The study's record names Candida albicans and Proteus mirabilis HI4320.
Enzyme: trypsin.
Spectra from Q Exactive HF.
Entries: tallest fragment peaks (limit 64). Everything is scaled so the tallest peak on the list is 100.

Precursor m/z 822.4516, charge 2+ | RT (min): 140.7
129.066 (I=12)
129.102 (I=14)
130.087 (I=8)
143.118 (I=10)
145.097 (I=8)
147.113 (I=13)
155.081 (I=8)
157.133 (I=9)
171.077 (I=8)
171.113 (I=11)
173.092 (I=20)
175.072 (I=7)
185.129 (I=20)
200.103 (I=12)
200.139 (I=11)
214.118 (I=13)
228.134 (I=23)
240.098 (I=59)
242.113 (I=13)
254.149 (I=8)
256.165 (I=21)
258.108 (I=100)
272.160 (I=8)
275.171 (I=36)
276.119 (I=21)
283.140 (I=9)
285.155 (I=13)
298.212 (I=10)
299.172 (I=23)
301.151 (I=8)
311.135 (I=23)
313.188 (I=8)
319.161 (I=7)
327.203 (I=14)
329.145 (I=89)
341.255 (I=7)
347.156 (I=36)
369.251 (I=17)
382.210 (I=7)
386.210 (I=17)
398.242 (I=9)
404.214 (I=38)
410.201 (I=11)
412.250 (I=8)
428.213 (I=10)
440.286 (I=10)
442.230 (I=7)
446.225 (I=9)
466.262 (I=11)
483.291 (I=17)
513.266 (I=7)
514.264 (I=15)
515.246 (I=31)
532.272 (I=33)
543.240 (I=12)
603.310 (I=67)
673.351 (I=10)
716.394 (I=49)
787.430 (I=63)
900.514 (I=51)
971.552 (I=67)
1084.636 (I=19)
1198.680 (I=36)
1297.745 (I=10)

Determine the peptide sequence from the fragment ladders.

Precursor: m/z 822.4516; charge: 2+; neutral mass: 1642.889 Da.

y-ion series, C-terminus onward, starting at 19.018 (water plus a proton):
y1 147.113: +128.095 = K
y ion 275.171: +128.058 = maybe Q, or A + G; order not shown
y ion 404.214: +129.043 = E
y ion 532.272: +128.058 = Q
y ion 603.310: +71.038 = A
y ion 716.394: +113.084 = L/I
y ion 787.430: +71.036 = A
y ion 900.514: +113.084 = L/I
y ion 971.552: +71.038 = A
y ion 1084.636: +113.084 = L/I
y ion 1198.680: +114.044 = N
y ion 1297.745: +99.065 = V
Whole peptide (MH+) minus the last y ion: 346.15 = a gap, not read here

Stepping through the b ions from the N-terminus, beginning from a proton (1.007):
b2 175.072: +174.065 = possibly S + S
b3 276.119: +101.047 = T
b4 347.156: +71.037 = A
b5 446.225: +99.069 = V
b7 673.351: +227.126 = maybe A + R, or L/I + N, or Q + V; order not shown

These singly charged ions give only part of the sequence: <174.065>TAVNLALALAQE<128.058>K. Any L could be I.

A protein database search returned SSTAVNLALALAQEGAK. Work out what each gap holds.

The gap of 174.065 is SS, calculated 174.064.
The gap of 128.058 is GA, calculated 128.059.
Its calculated mass is 1642.889 Da, and the precursor gives 1642.889.

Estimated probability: 0.99
Matched peaks:
129.066	GA internal
129.102	y_1-H2O
130.087	y_1-NH3
143.118	AV-CO internal
145.097	TA-CO internal
147.113	y_1
155.081	TA-H2O internal
157.133	LA-CO internal
171.113	AV internal
173.092	TA internal
175.072	b_2
185.129	LA internal
200.103	AQ internal
200.139	y_2-H2O
214.118	VN internal
228.134	NL internal
254.149	TAV-H2O internal
256.165	ALA internal
258.108	b_3-H2O
272.160	TAV internal
275.171	y_3
276.119	b_3
285.155	AVN internal
298.212	LAL internal
299.172	NLA internal
313.188	LAQ internal
319.161	a_4
327.203	VNL internal
329.145	b_4-H2O
347.156	b_4
369.251	LALA internal
398.242	AVNL internal
404.214	y_4
428.213	b_5-H2O
442.230	LAQE internal
446.225	b_5
514.264	y_5-H2O
515.246	y_5-NH3
532.272	y_5
543.240	b_6-NH3
603.310	y_6
673.351	b_7
716.394	y_7
787.430	y_8
900.514	y_9
971.552	y_10
1084.636	y_11
1198.680	y_12
1297.745	y_13